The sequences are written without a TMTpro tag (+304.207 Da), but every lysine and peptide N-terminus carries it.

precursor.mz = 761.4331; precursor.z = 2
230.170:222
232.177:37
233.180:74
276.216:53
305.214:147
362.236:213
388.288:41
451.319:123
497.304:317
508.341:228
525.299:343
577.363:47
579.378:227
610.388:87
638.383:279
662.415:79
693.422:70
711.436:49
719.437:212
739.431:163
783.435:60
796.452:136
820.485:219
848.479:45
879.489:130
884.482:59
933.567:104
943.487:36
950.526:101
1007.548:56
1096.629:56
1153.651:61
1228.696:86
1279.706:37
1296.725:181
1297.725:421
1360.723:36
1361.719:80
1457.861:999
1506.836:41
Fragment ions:
451.32	y1
508.34	y2
579.38	y3
783.44	y5
884.48	y6
362.24	b1
525.30	b2
638.38	b3
739.43	b4
796.45	b5
943.49	b6
662.42	y4-64
719.44	y5-64
820.49	y6-64
933.57	y7-64
1096.63	y8-64
879.49	b6-64
950.53	b7-64
1007.55	b8-64
497.30	a2
610.39	a3
711.44	a4
305.21	cleaved tag
Candidate: GYLTGM(ox)AGK, probability 0.99
PTMs: oxidation on M6; Intensity explained: 57%; Bonds covered: 8 of 8; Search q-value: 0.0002; Protein: Arylsulfatase A (Arsa, P50428); Protein positions: 114-122; Taxon: Mus musculus; Neutral mass: 1520.852 Da; Residues the ladder does not order: none

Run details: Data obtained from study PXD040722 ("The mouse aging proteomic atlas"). The sample is from Mus musculus. Sample details: strain: C57BL/6J; genotype: wild type; mixed in run: ages 6, 15, 24 and 30 months. The digest was prepared with trypsin. Mass spectrometer: Orbitrap Fusion Lumos.